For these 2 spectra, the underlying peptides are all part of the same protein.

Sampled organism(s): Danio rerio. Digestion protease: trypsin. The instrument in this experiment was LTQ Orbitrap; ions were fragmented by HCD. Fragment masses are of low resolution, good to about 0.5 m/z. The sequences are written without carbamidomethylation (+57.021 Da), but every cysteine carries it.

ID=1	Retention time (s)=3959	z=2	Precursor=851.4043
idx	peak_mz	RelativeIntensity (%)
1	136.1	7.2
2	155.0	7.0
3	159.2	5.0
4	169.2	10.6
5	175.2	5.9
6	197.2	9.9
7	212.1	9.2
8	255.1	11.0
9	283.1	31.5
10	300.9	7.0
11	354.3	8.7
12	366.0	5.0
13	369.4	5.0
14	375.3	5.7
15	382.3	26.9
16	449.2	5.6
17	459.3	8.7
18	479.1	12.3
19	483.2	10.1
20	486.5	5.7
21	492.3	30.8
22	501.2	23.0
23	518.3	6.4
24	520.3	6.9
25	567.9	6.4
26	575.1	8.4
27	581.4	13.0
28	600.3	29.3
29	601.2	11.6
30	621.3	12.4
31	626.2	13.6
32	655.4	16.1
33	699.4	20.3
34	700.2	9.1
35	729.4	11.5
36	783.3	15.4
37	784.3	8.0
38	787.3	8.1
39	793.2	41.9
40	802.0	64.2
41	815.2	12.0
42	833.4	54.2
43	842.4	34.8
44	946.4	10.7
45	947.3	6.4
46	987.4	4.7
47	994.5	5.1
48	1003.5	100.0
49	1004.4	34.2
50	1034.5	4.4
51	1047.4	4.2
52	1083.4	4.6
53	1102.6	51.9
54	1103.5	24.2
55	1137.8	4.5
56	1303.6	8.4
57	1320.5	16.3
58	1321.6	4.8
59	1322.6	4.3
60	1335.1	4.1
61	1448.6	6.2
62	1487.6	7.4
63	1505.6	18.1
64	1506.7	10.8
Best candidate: VPGGAW(+31.99)VGYQYPGYR (fairly confident, 90%)
Labelled peaks:
ion	m/z
immonium Y	136.1
a2	169.2
y1	175.2
b2	197.2
a4	283.1
a5	354.3
b5	382.3
y4	492.3
b6	600.3
b6 13C	601.2
y5	655.4
b7	699.4
b7 13C	700.2
y6	783.3
y6 13C	784.3
y14^2	802.0
precursor-H2O^2	842.4
y7	946.4
y7 13C	947.3
y8	1003.5
y8 13C	1004.4
b10	1047.4
y9	1102.6
y9 13C	1103.5
y10-NH3	1303.6
y10	1320.5
y10 13C	1321.6
y12	1448.6
y13-H2O	1487.6
y13	1505.6
y13 13C	1506.7

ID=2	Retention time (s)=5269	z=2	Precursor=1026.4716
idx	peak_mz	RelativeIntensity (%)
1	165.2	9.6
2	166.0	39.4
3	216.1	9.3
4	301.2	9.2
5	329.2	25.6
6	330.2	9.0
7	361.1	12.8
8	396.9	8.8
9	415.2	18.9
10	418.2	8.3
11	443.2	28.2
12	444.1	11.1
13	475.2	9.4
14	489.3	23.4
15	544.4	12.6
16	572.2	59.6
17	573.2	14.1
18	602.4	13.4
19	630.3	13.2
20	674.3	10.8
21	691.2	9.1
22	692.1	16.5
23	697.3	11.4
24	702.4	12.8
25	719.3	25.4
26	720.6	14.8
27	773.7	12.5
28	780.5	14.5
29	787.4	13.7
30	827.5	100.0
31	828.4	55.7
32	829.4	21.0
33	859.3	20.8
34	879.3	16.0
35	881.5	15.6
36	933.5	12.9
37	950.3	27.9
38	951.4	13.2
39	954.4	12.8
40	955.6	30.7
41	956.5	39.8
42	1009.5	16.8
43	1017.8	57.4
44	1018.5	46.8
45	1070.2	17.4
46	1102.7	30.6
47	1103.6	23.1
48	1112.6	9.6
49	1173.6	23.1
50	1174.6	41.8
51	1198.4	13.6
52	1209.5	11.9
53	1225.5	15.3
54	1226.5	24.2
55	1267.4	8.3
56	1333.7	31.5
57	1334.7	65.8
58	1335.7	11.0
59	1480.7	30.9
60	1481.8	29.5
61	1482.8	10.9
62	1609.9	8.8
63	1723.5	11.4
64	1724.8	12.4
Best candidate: (+27.99)-HYNEFCAFQPQIQSVR (fairly confident, 85%); or other (doubtful, 15%)
Labelled peaks:
ion	m/z
b1	166.0
a2	301.2
b2	329.2
y3	361.1
a3	415.2
b3	443.2
b3 13C	444.1
y4	489.3
b4	572.2
b4 13C	573.2
y5	602.4
b5	719.3
y7	827.5
y7 13C	828.4
b6	879.3
b7	950.3
b7 13C	951.4
y8	955.6
precursor-H2O^2	1017.8
y9	1102.7
y9 13C	1103.6
y10	1173.6
b9	1225.5
y11	1333.7
y12	1480.7
y12 13C	1481.8
y13	1609.9

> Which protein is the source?
Beta-crystallin B1 (crybb1, Q6DGZ8).

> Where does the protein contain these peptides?
VPGGAWVGYQYPGYR (170-184), HYNEFCAFQPQIQSVR (197-212).

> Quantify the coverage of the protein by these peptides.
31 out of 232 residues (13%).